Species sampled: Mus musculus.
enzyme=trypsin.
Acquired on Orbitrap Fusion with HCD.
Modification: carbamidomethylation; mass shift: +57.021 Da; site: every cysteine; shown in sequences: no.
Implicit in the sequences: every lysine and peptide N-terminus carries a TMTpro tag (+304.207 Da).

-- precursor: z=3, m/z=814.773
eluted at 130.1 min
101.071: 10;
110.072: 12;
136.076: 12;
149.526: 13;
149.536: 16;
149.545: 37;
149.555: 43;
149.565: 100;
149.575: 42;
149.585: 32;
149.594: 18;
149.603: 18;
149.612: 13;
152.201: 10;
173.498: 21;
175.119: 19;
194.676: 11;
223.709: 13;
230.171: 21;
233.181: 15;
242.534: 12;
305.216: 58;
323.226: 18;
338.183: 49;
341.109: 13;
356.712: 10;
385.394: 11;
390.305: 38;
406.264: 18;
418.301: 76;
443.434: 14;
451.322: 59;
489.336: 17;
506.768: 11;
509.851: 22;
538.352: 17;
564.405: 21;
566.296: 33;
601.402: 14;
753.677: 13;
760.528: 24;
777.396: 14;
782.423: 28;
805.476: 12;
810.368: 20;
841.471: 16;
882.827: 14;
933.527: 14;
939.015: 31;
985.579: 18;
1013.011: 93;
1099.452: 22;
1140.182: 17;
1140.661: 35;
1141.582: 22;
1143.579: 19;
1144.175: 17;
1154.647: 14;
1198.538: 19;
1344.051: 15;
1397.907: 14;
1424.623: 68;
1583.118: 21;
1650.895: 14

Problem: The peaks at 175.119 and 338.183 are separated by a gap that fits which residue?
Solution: The spacing of 163.064 matches tyrosine (Y), whose residue mass is 163.063.

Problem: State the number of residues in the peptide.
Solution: A total of 16 residues.

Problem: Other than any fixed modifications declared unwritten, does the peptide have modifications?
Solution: Yes, it is modified: deamidation on Q14.

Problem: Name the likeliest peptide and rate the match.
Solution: LPAKPEVSSDEDVQ[+0.9840]YR
Confidence: firm, 98%

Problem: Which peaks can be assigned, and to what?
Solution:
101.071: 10 ?;
110.072: 12 ?;
136.076: 12 Imm-Y;
149.526: 13 ?;
149.536: 16 ?;
149.545: 37 ?;
149.555: 43 ?;
149.565: 100 ?;
149.575: 42 ?;
149.585: 32 ?;
149.594: 18 ?;
149.603: 18 ?;
149.612: 13 ?;
152.201: 10 ?;
173.498: 21 ?;
175.119: 19 y1;
194.676: 11 ?;
223.709: 13 ?;
230.171: 21 ?;
233.181: 15 ?;
242.534: 12 ?;
305.216: 58 whole tag;
323.226: 18 ?;
338.183: 49 y2;
341.109: 13 ?;
356.712: 10 ?;
385.394: 11 ?;
390.305: 38 a1;
406.264: 18 ?;
418.301: 76 b1;
443.434: 14 ?;
451.322: 59 ?;
489.336: 17 ?;
506.768: 11 ?;
509.851: 22 b4^2+;
538.352: 17 ?;
564.405: 21 ?;
566.296: 33 y4;
601.402: 14 int(PAK);
753.677: 13 ?;
760.528: 24 ?;
777.396: 14 ?;
782.423: 28 ?;
805.476: 12 ?;
810.368: 20 y6;
841.471: 16 ?;
882.827: 14 ?;
933.527: 14 ?;
939.015: 31 b12^2+;
985.579: 18 ?;
1013.011: 93 y15^2+;
1099.452: 22 y9;
1140.182: 17 ?;
1140.661: 35 ?;
1141.582: 22 ?;
1143.579: 19 ?;
1144.175: 17 ?;
1154.647: 14 ?;
1198.538: 19 y10;
1344.051: 15 ?;
1397.907: 14 ?;
1424.623: 68 y12;
1583.118: 21 ?;
1650.895: 14 ?

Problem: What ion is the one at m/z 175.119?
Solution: m/z: 175.119 | Ion: y1 | Description: the last residue (R), charge 1+